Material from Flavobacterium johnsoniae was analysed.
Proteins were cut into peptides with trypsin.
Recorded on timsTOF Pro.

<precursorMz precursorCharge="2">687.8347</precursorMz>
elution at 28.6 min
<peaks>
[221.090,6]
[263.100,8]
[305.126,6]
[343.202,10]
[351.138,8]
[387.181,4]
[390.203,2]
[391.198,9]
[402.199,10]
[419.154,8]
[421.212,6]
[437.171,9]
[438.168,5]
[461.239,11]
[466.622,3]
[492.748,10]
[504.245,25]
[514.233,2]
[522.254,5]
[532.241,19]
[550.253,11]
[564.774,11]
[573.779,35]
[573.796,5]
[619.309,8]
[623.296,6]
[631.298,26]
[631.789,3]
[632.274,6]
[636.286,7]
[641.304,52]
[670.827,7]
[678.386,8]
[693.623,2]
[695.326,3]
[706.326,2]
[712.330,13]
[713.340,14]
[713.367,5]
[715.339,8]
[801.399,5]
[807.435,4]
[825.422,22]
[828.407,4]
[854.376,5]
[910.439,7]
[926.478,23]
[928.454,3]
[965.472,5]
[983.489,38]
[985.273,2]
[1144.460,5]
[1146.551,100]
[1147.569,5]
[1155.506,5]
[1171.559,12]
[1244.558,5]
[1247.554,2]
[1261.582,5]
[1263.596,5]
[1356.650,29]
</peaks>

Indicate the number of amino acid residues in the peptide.
13 residues in total.

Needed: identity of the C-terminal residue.
K = lysine.

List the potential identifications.
IDYGTIAHNADGK
How sure: 0.99

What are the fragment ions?
343.202 int. GTIA | 390.203 y4 | 437.171 int. DYGT | 504.245 y5 | 532.241 b5-H2O | 550.253 b5 | 564.774 y11-H2O²⁺ | 573.779 y11²⁺ | 623.296 y6-H2O | 631.298 y12²⁺ | 641.304 y6 | 712.330 y7 | 825.422 y8 | 926.478 y9 | 965.472 y10-H2O | 983.489 y10 | 1146.551 y11 | 1171.559 b11 | 1244.558 y12-NH3 | 1261.582 y12

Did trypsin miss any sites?
None.

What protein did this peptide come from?
DUF1573 domain-containing protein (BKM63_09605, A0A1J7CJZ2), residues 46 to 58; it is shared, with other genes numbering 1.

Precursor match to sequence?
A theoretical m/z of 687.8360 puts the error at -2.0 ppm.

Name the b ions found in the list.
b5 and b11.